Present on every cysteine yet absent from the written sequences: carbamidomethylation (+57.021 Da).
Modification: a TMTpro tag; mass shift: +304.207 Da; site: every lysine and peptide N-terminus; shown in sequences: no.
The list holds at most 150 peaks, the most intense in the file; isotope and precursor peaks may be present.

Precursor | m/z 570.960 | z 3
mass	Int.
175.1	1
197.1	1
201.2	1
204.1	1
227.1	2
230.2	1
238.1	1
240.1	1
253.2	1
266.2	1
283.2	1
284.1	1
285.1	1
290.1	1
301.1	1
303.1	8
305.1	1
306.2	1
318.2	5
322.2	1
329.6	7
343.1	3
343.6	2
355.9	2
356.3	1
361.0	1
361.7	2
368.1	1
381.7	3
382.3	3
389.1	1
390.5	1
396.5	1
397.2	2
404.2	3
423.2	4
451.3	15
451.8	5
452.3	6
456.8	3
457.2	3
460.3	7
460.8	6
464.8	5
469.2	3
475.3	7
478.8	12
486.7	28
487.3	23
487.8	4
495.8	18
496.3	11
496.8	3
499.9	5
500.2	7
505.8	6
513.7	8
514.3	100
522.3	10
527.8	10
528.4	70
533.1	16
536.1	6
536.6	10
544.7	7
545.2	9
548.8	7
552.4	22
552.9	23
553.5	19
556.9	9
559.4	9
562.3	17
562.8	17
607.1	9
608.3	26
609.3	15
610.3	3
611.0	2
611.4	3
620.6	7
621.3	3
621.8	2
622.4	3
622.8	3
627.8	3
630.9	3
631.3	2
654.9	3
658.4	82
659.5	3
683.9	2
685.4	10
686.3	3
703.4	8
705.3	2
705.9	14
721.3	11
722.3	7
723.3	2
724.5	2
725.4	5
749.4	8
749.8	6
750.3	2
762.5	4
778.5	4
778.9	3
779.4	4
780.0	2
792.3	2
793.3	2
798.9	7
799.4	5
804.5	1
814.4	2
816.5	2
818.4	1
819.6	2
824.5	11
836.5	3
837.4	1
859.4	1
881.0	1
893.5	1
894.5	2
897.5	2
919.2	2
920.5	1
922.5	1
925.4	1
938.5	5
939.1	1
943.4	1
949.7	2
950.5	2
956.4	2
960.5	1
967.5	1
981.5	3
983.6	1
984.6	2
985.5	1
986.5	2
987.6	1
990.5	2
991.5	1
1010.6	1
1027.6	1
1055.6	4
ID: STPDLTALGM[+15.9949]NDR
Conf.: very likely, 90%
Mods: oxidation on M10 | Bond coverage: 4 of 12 | Measured neutral mass: 1709.858 Da | Residues the ladder does not order: S1-D4, L5-A7, G9-M10, N11-R13
Assignments: 404.2 y3 | 451.3 b6-H2O++ | 475.3 b2-H2O | 486.7 b7-H2O++ | 495.8 b7++ | 552.4 b8++ or y10-H2O++ | 562.3 a3 | 608.3 y5 | 705.3 b4 | 721.3 y6 | 722.3 y6 M+1

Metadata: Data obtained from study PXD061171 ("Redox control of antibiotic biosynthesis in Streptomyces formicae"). The sample is from Streptomyces formicae. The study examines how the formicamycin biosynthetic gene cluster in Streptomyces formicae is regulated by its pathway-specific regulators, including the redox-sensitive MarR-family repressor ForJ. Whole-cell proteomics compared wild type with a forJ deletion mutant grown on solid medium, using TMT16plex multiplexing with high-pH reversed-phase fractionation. Experimental condition: material: whole-cell biomass; medium: SFM agar; time: 5 days growth. Enzymatic digestion was performed using trypsin. Instrument: Orbitrap Eclipse (fragmentation by CID). Fragment masses are of low resolution, good to about 0.5 m/z.